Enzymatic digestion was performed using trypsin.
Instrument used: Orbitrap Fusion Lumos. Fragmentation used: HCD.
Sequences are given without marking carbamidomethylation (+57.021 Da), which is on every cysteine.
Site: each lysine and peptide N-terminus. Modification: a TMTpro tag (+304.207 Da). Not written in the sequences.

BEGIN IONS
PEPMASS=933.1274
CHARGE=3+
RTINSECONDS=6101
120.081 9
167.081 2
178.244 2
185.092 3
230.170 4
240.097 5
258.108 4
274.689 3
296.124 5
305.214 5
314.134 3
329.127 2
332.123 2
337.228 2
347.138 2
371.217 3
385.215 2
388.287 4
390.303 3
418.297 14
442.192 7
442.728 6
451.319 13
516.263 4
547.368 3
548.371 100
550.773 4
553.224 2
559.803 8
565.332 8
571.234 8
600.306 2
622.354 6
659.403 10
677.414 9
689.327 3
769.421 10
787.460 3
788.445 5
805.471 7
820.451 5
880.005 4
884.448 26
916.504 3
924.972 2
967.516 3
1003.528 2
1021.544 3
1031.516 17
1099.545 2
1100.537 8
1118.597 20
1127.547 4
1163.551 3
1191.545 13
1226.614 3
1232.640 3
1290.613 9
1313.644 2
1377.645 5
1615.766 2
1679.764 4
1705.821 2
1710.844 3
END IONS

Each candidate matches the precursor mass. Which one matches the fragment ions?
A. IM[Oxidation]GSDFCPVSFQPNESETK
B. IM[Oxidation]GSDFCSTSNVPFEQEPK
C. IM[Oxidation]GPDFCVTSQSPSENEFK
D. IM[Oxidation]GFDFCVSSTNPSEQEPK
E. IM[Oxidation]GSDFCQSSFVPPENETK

The answer is IM[Oxidation]GFDFCVSSTNPSEQEPK, option D. The b and y ions that match come to 4 for A, 8 for B, 4 for C, 19 for D and 8 for E.

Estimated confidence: secure, 99%
Ion assignments: 451.32 = y1, 548.37 = y2, 274.69 = y2++, 677.41 = y3, 805.47 = y4, 1021.54 = y6, 1118.60 = y7, 559.80 = y7++, 1232.64 = y8, 418.30 = b1, 565.33 = b2, 622.35 = b3, 769.42 = b4, 884.45 = b5, 1031.52 = b6, 1191.55 = b7, 1290.61 = b8, 1377.65 = b9, 1679.76 = b12, 659.40 = y3-H2O, 787.46 = y4-H2O, 788.45 = y4-NH3, 916.50 = y5-H2O, 1003.53 = y6-H2O, 820.45 = b5-CH4SO, 967.52 = b6-CH4SO, 1127.55 = b7-CH4SO, 1226.61 = b8-CH4SO, 1313.64 = b9-CH4SO, 1615.77 = b12-CH4SO, 390.30 = a1, 1163.55 = a7, 167.08 = int(PS-H2O), 185.09 = int(PS), 240.10 = int(EQ-H2O), 258.11 = int(EQ), 296.12 = int(PSE-H2O), 314.13 = int(PSE), 329.13 = int(CVS-H2O), 347.14 = int(CVS), 442.19 = int(PSEQ), 571.23 = int(PSEQE), 120.08 = imm F, 305.21 = tag ion